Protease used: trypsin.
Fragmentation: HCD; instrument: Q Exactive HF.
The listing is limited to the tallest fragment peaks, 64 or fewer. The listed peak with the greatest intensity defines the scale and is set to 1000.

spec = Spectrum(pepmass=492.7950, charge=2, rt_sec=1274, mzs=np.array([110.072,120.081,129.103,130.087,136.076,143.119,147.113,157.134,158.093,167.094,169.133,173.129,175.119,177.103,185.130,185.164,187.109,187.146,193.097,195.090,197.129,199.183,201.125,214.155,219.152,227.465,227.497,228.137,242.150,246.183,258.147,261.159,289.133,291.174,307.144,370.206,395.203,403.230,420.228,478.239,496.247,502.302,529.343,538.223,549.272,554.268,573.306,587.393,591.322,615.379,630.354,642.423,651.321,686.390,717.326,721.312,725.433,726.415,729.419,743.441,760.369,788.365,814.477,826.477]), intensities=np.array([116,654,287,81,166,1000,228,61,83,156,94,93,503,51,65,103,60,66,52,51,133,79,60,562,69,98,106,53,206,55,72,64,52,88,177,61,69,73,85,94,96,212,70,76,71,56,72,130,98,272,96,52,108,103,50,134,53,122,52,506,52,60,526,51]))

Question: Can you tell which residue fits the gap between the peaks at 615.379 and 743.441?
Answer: Gap: 128.062 | Match: glutamine (Q) | Residue mass: 128.059

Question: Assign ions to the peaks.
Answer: y1 +R = 175.119; y3 +LD = 403.230; y4 +V = 502.302; y5 +L = 615.379; y6 +Q = 743.441; y7 +A = 814.477; b2 +[+57.0215]-LA = 242.150; b3 +Q = 370.206; y1-NH3 = 158.093; y6-H2O = 725.433; y6-NH3 = 726.415; a1 = 143.119; a2 = 214.155

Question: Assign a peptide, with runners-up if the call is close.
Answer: [+57.0215]-LAQLVLDR, probability 85%

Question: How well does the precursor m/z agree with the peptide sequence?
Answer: The error is -0.9 ppm, given a calculated m/z of 492.7955.

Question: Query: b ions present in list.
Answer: b2 and b3.

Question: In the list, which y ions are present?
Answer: y1, y3, y4, y5, y6 and y7.

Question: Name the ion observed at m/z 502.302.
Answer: The ion y4 gives the peak at m/z 502.302; it corresponds to the last 4 residues (VLDR), charge 1+.